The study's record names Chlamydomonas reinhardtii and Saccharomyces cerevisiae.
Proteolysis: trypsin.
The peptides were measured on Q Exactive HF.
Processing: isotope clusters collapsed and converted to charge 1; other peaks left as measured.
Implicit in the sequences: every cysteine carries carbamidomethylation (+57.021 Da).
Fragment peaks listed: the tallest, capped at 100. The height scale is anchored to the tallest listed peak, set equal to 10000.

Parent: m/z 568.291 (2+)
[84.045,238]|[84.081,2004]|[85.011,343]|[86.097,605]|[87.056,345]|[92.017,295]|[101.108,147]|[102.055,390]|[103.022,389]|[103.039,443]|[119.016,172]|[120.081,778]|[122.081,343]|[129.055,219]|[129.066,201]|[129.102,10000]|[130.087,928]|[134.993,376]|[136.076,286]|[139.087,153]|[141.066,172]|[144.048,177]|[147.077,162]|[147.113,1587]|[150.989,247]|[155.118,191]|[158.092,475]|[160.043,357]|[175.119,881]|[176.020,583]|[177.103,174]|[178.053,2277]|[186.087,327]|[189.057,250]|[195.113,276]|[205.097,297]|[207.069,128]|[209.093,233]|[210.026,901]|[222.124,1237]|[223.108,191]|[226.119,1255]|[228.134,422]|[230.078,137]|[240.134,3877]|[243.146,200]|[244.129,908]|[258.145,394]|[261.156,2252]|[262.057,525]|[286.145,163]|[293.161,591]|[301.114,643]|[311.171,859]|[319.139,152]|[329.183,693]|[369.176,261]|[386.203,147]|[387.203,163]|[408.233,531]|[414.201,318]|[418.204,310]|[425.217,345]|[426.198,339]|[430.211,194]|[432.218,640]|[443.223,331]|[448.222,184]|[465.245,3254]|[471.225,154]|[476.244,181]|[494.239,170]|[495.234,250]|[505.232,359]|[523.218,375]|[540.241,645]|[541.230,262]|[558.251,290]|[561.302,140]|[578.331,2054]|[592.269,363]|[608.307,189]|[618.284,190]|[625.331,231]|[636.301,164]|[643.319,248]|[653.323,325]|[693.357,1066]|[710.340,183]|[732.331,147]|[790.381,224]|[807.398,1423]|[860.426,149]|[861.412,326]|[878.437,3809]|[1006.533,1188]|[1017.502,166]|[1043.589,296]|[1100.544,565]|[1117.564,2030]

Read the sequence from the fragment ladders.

For precursor m/z 568.291 and charge 2+: neutral mass 1134.567 Da.

y series, reading in from the C-terminus, initial value water plus a proton (19.018):
y1 147.113: +128.095 = K
y2 261.156: +114.043 = N
y4 465.245: +204.089 = perhaps F + G (order unknown)
y5 578.331: +113.086 = L/I
y6 693.357: +115.026 = D
y7 807.398: +114.041 = N
y8 878.437: +71.039 = A
y9 1006.533: +128.096 = K
The gap from the last y ion to the whole peptide (MH+) is 129.04, which corresponds to E

b series from the N-terminal end, starting value H+ (1.007):
b2 258.145: +257.138 = perhaps E + K, or R + T (order unknown)
b3 329.183: +71.038 = A
b4 443.223: +114.040 = N
b5 558.251: +115.028 = D

These singly charged ions give only part of the sequence: EKANDL[gap 204.089]NK. Mass does not tell L from I, so L stands for either.

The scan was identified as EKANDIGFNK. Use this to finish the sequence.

The gap of 204.089 is GF, calculated 204.090.
Whole peptide: calculated 1134.567 Da, measured 1134.567.

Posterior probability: 0.99
Fragment ions: y1 = 147.113 | y2 = 261.156 | y4 = 465.245 | y5 = 578.331 | y6 = 693.357 | y7 = 807.398 | y8 = 878.437 | y9 = 1006.533 | b2 = 258.145 | b3 = 329.183 | b4 = 443.223 | b5 = 558.251 | b9²⁺ = 495.234 | y1-H2O = 129.102 | y1-NH3 = 130.087 | y2-H2O = 243.146 | y2-NH3 = 244.129 | y4-NH3 = 448.222 | y5-NH3 = 561.302 | y8-H2O = 860.426 | y8-NH3 = 861.412 | b2-H2O = 240.134 | b3-H2O = 311.171 | b4-H2O = 425.217 | b4-NH3 = 426.198 | b5-H2O = 540.241 | b5-NH3 = 541.230 | b6-H2O = 653.323 | b7-H2O = 710.340 | a1 = 102.055 | int. AN-CO = 158.092 | int. GF-CO = 177.103 | int. AN = 186.087 | int. GF = 205.097 | int. ND = 230.078 | int. AND = 301.114 | int. GFN = 319.139 | int. ANDI = 414.201 | immonium E-H2O = 84.045 | immonium K-NH3 = 84.081 | immonium L/I = 86.097 | immonium N = 87.056 | immonium K = 101.108 | immonium F = 120.081